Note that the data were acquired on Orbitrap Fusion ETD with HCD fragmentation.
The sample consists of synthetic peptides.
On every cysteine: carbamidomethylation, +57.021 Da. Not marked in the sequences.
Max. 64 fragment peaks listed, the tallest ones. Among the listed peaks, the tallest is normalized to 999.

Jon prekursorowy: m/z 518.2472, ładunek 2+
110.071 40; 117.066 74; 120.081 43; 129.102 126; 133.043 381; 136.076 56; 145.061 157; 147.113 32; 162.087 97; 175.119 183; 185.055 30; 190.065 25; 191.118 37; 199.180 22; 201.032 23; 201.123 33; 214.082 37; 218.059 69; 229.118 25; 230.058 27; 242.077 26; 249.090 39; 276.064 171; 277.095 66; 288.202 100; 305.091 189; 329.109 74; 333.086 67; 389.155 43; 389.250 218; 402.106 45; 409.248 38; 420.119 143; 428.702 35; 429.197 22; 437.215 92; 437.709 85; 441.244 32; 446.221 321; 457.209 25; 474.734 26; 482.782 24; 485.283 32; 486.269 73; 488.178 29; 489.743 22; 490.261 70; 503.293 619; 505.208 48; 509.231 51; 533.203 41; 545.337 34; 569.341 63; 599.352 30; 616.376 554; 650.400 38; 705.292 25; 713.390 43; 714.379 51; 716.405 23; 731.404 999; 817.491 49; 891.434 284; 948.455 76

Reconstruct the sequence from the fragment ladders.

With m/z 518.2472 and charge 2+, the precursor has a neutral mass of 1034.480 Da.

y series, read from the C-terminus, starting from water plus a proton (19.018):
y1 175.119: +156.101 = R
y2 288.202: +113.083 = L/I
y3 389.250: +101.048 = T
y4 503.293: +114.043 = N
y5 616.376: +113.083 = L/I
y6 731.404: +115.028 = D
y7 891.434: +160.030 = C(+57.02)
The whole peptide (MH+) lies 144.05 above the last y ion, matching a mass that would fit G + S

Stepping through the b ions from the N-terminus, beginning from a proton (1.007):
b2 145.061: +144.054 = a mass that would fit G + S
b3 305.091: +160.030 = C(+57.02)
b4 420.119: +115.028 = D
b5 533.203: +113.084 = L/I

So far the sequence reads [144.054]CDLNTLR, with masses in place of the unread parts. I and L are not distinguished.

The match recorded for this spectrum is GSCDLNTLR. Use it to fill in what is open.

Gap 144.054 -> GS (144.053)
The peptide's calculated mass is 1034.481 Da.

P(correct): 0.99
Matched peaks: 117.066 a2, 133.043 immonium C(cam), 145.061 b2, 175.119 y1, 201.123 internal DL-28, 229.118 internal DL, 276.064 internal CD, 277.095 a3, 288.202 y2, 305.091 b3, 389.250 y3, 402.106 b4-18, 420.119 b4, 437.215 y7-18^2+, 437.709 y7-17^2+, 446.221 y7^2+, 485.283 y4-18, 486.269 y4-17, 503.293 y4, 505.208 a5, 533.203 b5, 599.352 y5-17, 616.376 y5, 713.390 y6-18, 714.379 y6-17, 731.404 y6, 891.434 y7